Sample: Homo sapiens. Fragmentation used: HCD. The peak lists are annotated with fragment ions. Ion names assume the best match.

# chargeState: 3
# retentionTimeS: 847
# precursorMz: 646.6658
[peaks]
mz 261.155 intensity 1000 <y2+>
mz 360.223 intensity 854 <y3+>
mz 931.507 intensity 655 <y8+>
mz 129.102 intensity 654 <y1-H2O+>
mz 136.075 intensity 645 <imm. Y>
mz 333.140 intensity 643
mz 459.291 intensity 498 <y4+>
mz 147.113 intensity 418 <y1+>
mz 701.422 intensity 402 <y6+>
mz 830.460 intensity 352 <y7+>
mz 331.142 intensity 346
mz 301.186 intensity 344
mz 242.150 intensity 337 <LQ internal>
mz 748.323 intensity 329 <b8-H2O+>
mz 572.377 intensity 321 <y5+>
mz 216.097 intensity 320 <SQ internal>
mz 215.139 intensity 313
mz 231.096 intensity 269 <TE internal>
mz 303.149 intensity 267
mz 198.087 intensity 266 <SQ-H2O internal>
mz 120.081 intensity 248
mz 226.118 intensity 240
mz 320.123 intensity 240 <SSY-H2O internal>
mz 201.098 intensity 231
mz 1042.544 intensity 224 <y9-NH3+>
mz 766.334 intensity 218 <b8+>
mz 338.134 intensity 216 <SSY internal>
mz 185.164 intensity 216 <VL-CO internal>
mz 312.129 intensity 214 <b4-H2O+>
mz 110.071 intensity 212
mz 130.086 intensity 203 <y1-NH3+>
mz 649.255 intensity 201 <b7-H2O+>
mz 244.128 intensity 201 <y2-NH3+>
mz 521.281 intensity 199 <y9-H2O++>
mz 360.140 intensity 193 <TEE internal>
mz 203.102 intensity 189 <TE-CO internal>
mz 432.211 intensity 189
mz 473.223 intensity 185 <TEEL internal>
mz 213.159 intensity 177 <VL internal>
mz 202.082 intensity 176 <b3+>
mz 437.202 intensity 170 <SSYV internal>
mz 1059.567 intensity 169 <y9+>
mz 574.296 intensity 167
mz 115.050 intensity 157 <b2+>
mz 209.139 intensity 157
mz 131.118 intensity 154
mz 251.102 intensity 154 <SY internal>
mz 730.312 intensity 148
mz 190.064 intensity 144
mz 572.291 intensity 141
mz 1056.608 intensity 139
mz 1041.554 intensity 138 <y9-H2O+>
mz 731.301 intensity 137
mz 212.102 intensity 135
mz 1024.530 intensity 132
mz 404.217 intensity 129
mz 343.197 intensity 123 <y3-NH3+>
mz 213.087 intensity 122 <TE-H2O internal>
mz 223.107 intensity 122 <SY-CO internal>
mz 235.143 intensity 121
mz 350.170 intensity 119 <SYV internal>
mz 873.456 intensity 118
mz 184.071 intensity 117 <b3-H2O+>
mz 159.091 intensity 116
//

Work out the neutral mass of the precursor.
1936.976 Da = 3 × (m/z − 1.00728).

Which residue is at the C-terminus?
Residue: lysine (K).

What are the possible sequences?
GGSQSSYVLQTEELVVNK (confidence 0.99)

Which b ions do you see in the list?
b2, b3 and b8.

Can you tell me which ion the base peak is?
What appears at m/z 261.155 is y2+, namely the last 2 residues (NK), charge 1+.

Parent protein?
Semenogelin-2 (SEMG2, Q02383), residues 188 to 205.